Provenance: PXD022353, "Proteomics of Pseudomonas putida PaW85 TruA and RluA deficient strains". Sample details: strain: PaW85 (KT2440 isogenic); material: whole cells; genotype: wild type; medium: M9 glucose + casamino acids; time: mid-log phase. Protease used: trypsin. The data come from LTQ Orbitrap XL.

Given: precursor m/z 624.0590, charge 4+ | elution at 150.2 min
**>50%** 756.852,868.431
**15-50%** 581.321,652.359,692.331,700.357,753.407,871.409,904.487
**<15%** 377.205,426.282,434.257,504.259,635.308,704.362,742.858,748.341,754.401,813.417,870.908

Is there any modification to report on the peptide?
Yes, carbamidomethylation on C5.

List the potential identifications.
RAVVC(+57.02)NIGHFDNEIDTAFMRK
Estimated probability: 99%
Also possible: n/a

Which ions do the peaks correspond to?
377.205 y6(2+) | 426.282 b4 | 434.257 y3 | 504.259 b9(2+) | 581.321 y4 | 635.308 b11(2+) | 652.359 y5 | 692.331 b12(2+) | 700.357 b6 | 748.341 b13-17(2+) | 753.407 y6 | 756.852 b13(2+) | 868.431 y7 | 870.908 b15(2+) | 871.409 b15(2+) iso1

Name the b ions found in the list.
b4, b6, b9, b11, b12, b13 and b15.

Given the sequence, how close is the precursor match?
theoretical_mz=624.0586; error=+0.6 ppm.

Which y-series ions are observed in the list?
y3, y4, y5, y6 and y7.